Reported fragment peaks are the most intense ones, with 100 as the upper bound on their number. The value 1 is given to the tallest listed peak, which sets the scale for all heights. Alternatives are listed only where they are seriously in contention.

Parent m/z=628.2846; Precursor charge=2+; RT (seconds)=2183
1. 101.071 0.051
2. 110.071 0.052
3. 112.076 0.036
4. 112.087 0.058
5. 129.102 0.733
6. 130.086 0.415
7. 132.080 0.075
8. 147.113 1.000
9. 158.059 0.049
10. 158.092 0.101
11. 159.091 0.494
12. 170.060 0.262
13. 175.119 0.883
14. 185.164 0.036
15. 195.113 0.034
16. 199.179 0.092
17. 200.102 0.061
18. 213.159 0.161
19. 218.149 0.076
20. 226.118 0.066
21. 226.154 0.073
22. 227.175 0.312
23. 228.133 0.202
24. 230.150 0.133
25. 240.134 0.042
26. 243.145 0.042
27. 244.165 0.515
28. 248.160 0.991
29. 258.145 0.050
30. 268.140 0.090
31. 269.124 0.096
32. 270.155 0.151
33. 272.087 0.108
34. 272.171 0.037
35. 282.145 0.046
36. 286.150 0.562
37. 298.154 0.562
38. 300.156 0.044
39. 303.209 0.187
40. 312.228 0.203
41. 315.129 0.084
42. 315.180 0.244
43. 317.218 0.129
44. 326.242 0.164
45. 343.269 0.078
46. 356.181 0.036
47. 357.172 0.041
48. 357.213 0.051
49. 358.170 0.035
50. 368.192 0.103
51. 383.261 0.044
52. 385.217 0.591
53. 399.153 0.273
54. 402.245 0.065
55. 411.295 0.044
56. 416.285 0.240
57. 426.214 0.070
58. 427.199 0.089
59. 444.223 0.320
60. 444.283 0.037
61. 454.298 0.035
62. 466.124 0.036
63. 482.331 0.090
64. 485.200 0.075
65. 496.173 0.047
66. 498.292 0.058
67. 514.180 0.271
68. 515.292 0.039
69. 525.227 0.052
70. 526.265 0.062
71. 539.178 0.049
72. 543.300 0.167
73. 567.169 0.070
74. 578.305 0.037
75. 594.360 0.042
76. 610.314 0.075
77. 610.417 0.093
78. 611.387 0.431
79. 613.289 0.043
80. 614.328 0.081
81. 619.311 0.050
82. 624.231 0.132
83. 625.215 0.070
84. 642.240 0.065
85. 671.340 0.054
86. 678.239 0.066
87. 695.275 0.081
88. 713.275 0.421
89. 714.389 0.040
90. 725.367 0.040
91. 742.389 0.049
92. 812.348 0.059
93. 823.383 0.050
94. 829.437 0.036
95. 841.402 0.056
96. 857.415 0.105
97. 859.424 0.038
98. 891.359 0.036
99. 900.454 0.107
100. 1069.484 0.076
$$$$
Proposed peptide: WKEVAQDC[+47.9847]TK (highly likely)
Formula: C52H82N14O20S
Monoisotopic mass: 1254.5551 Da
Precursor mass error: -0.3 ppm
Bonds covered: 9 of 9
Measured neutral mass: 1254.555 Da
Marked peaks: y1 147.113, y2 248.160, y3 399.153, y4 514.180, y5 642.240, y6 713.275, y7 812.348, y9 1069.484, b2 315.180, b3 444.223, b5 614.328, b6 742.389, b7 857.415, y1-18 129.102, y1-17 130.086, y2-18 230.150, y4-18 496.173, y5-18 624.231, y5-17 625.215, b2-17 298.154, b3-18 426.214, b3-17 427.199, b4-17 526.265, b6-17 725.367, a6 714.389, AQ internal 200.102, KE-18 internal 240.134, KE internal 258.145, EVA-18 internal 282.145, EVA internal 300.156, AQD internal 315.129, KEV internal 357.213, AQDC[+47.9847] internal 466.124, immonium Q 101.071, immonium W 159.091

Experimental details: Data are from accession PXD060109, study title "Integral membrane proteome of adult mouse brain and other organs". The analysed material came from Mus musculus. Conditions of this sample: genotype: wild type; material: forebrain; extract: integral membrane fraction (carbonate-extracted); time: adult. Proteolysis: trypsin.